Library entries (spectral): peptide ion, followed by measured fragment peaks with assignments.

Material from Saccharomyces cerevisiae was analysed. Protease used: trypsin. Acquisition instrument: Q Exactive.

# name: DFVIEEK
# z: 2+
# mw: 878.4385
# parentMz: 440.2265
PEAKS
MZ 66.251 INT 3
MZ 69.070 INT 2
MZ 70.066 INT 36
MZ 72.081 INT 48 (imm. V)
MZ 74.060 INT 6
MZ 84.045 INT 10 (imm. E-H2O)
MZ 84.081 INT 28 (imm. K-NH3)
MZ 86.097 INT 87 (imm. L/I)
MZ 88.040 INT 10 (a1)
MZ 102.055 INT 9 (imm. E)
MZ 110.071 INT 15
MZ 120.081 INT 38 (imm. F)
MZ 129.102 INT 38 (y1-H2O)
MZ 130.065 INT 3
MZ 130.086 INT 11 (y1-NH3)
MZ 136.075 INT 46
MZ 147.112 INT 27 (y1)
MZ 157.133 INT 2
MZ 159.091 INT 2
MZ 171.113 INT 3
MZ 172.072 INT 3
MZ 173.128 INT 7
MZ 175.086 INT 11
MZ 175.119 INT 10
MZ 183.112 INT 9
MZ 183.147 INT 2
MZ 185.164 INT 10 (VI-CO internal)
MZ 187.143 INT 3
MZ 199.180 INT 6
MZ 201.123 INT 7
MZ 211.108 INT 2
MZ 213.159 INT 9 (VI internal)
MZ 215.138 INT 3 (IE-CO internal)
MZ 217.097 INT 3
MZ 218.150 INT 3
MZ 219.149 INT 3
MZ 233.127 INT 4
MZ 235.107 INT 100 (a2)
MZ 240.134 INT 3
MZ 243.134 INT 4 (IE internal)
MZ 246.180 INT 2
MZ 258.144 INT 12 (y2-H2O)
MZ 263.102 INT 26 (b2)
MZ 276.155 INT 19 (y2)
MZ 283.143 INT 2
MZ 310.176 INT 6
MZ 331.232 INT 2
MZ 342.201 INT 4 (VIE internal)
MZ 358.219 INT 10
MZ 362.170 INT 3 (b3)
MZ 381.211 INT 5
MZ 387.185 INT 13 (y3-H2O)
MZ 405.198 INT 10 (y3)
MZ 418.267 INT 3
MZ 494.294 INT 3
MZ 517.333 INT 7
MZ 518.279 INT 33 (y4)
MZ 617.348 INT 32 (y5)
MZ 618.367 INT 15
MZ 619.380 INT 2
MZ 628.373 INT 2
MZ 650.383 INT 3
MZ 652.322 INT 3
MZ 715.429 INT 3
$$$$
Probability: 99%

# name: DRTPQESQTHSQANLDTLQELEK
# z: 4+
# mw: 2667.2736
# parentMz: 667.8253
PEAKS
MZ 185.164 INT 35
MZ 187.143 INT 16
MZ 201.123 INT 17
MZ 217.081 INT 20
MZ 229.117 INT 17
MZ 235.118 INT 16
MZ 242.148 INT 12
MZ 258.142 INT 10 (y2-H2O)
MZ 262.150 INT 63
MZ 270.122 INT 14
MZ 276.157 INT 10 (y2)
MZ 287.149 INT 12
MZ 359.025 INT 12
MZ 373.181 INT 12 (b3)
MZ 389.237 INT 11 (y3)
MZ 434.196 INT 22
MZ 445.210 INT 14
MZ 494.305 INT 100
MZ 518.278 INT 12 (y4)
MZ 598.294 INT 17 (b5)
MZ 629.314 INT 16 (y5-NH3)
MZ 646.334 INT 43 (y5)
MZ 658.304 INT 82
MZ 661.323 INT 22
MZ 698.316 INT 20 (b12^2)
MZ 733.831 INT 14 (b13^2)
MZ 759.435 INT 30 (y6)
MZ 790.851 INT 57 (b14^2)
MZ 791.360 INT 77 (b14^2 M+1)
MZ 836.399 INT 13
MZ 860.471 INT 55 (y7)
MZ 905.395 INT 48
MZ 906.393 INT 65
MZ 953.467 INT 14
MZ 954.471 INT 20
MZ 957.499 INT 15 (y8-H2O)
MZ 975.492 INT 68 (y8)
MZ 976.480 INT 13
MZ 1019.479 INT 62
MZ 1054.454 INT 18
MZ 1092.512 INT 19
$$$$
Probability: 99%